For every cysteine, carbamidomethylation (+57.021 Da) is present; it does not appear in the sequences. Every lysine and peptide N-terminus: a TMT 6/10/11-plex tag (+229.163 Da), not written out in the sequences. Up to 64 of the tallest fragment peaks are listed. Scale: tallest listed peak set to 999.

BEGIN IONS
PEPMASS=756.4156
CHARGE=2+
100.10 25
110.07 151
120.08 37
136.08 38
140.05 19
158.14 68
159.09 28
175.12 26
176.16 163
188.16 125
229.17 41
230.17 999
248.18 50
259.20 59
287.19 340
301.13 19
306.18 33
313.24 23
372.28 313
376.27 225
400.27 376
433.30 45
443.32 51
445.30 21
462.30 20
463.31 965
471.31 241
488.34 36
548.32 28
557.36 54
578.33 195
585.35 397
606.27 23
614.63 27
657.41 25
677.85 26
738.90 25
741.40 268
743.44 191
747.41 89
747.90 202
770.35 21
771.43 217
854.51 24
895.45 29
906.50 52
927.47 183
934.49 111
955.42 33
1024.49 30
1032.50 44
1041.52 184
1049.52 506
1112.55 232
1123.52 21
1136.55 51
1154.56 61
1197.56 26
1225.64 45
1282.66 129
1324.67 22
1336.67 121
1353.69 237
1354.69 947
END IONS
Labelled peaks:
376.27 → y1+ +K
463.31 → y2+ +S
578.33 → y3+ +D
741.40 → y4+ +Y
927.47 → y5+ +W
1041.52 → y6+ +N
1112.55 → y7+ +A
1225.64 → y8+ +I
287.19 → b1+ +G
400.27 → b2+ +I
471.31 → b3+ +A
585.35 → b4+ +N
771.43 → b5+ +W
934.49 → b6+ +Y
1049.52 → b7+ +D
1136.55 → b8+ +S
445.30 → y2-H2O+
1024.49 → y6-NH3+
1032.50 → b7-NH3+
259.20 → a1+
372.28 → a2+
443.32 → a3+
557.36 → a4+
743.44 → a5+
906.50 → a6+
747.41 → prec-H2O++
747.90 → prec-NH3++
301.13 → internal NW
136.08 → immonium Y
159.09 → immonium W
230.17 → tag ion
Proposed sequence: GIANWYDSK
Confidence: confident, 99%
Also possible: none
Molecular formula: C64[13C]8H108N14[15N]2O19 | Calculated mass: 1510.8186 Da | Matched intensity: 71% | Backbone bonds with an ion: 8 of 8 | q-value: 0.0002 | Protein: RNA-binding protein RO60 (NEMVEDRAFT_v1g199545, A7RN19) | Organism: Nematostella vectensis | Neutral mass: 1510.817 Da | Stretches of unproven order: none

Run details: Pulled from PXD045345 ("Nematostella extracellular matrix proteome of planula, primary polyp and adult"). The sample was obtained from Nematostella vectensis. The sample: material: decellularized mesoglea (extracellular matrix). Proteolysis was carried out with trypsin. Acquisition was done on Q Exactive.